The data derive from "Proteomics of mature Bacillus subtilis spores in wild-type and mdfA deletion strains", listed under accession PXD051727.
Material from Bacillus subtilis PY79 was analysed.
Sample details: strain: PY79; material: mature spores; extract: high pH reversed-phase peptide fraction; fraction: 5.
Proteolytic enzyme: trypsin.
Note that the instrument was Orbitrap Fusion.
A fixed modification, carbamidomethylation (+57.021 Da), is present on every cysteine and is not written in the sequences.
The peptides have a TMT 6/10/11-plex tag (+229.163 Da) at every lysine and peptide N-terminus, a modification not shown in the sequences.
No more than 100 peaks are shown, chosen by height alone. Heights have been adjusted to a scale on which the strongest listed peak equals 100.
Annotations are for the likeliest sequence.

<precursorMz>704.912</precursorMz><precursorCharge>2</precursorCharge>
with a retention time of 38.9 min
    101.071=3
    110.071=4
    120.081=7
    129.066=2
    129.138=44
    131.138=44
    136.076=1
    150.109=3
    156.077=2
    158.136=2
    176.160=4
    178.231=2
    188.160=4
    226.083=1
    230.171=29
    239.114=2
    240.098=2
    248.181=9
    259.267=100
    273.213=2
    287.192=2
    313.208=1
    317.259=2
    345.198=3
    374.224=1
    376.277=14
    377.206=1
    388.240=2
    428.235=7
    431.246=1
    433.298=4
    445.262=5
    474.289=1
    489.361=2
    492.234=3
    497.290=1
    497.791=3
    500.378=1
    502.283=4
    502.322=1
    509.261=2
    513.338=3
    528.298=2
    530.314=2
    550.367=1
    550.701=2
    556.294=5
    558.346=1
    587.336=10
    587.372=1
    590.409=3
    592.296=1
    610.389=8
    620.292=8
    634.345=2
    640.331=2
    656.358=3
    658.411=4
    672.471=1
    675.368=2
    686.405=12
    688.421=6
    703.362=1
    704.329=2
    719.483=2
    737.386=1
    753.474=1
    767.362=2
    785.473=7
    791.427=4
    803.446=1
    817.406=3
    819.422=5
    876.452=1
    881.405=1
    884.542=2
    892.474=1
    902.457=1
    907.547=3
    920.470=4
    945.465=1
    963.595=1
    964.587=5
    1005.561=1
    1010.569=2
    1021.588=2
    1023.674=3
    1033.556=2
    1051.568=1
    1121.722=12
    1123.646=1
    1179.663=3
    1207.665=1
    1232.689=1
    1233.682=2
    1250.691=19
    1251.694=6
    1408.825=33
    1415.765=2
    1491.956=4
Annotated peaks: 376.277 y1 +K; 489.361 y2 +I; 590.409 y3 +T; 753.474 y4 +Y; 907.547 y6 +PG; 1021.588 y8 +GG; 287.192 b1 +G; 388.240 b2 +T; 445.262 b3 +G; 502.283 b4 +G; 656.358 b6 +PG; 819.422 b7 +Y; 920.470 b8 +T; 1033.556 b9 +I; 902.457 b8-H2O; 474.289 a4; 791.427 a7; 892.474 a8; 1005.561 a9; 1408.825 precursor; 136.076 Imm-Y; 230.171 whole tag; 129.138 reporter ion; 131.138 reporter ion
Assignment: GTGGPGYTIK
Confidence: strong
Not ruled out: n/a
Monoisotopic mass: 1407.8128 Da; Bonds covered: 8 of 9; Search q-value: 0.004; From protein: Peptidyl-prolyl cis-trans isomerase B (ppiB, P35137); Peptide ends: one end was not made by the enzyme; Stretches of unproven order: P5-G6